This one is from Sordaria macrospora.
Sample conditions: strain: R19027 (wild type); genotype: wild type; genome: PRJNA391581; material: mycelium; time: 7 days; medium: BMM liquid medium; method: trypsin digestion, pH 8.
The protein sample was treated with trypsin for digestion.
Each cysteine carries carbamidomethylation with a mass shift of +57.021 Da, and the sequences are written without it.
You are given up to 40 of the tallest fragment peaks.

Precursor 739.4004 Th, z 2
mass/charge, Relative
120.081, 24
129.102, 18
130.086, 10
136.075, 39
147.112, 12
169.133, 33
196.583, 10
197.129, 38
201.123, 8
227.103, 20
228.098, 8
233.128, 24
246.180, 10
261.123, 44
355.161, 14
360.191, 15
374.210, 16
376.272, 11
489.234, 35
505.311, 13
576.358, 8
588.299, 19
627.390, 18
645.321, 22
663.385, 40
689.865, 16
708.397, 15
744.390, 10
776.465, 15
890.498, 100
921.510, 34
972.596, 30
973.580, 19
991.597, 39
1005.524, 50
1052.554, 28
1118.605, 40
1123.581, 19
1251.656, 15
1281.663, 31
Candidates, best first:
1. VPYLDPSFEALVK (99%)
Modified residues: none; Monoisotopic mass: 1476.7864 Da; Precursor error: -0.1 ppm; Explained intensity: 61%; Backbone bonds with an ion: 7 of 12; Protein's organism: Sordaria macrospora; Observed mass: 1476.786 Da; Stretches of unproven order: P6-L11
Peak labels: 147.112 (y1), 246.180 (y2), 890.498 (y8), 1005.524 (y9), 1118.605 (y10), 1281.663 (y11), 689.865 (y12(2+)), 197.129 (b2), 360.191 (b3), 588.299 (b5), 129.102 (y1-H2O), 130.086 (y1-NH3), 169.133 (a2), 233.128 (int. PY-CO), 261.123 (int. PY), 374.210 (int. PYL), 489.234 (int. PYLD), 645.321 (int. PSFEAL), 120.081 (imm. F), 136.075 (imm. Y)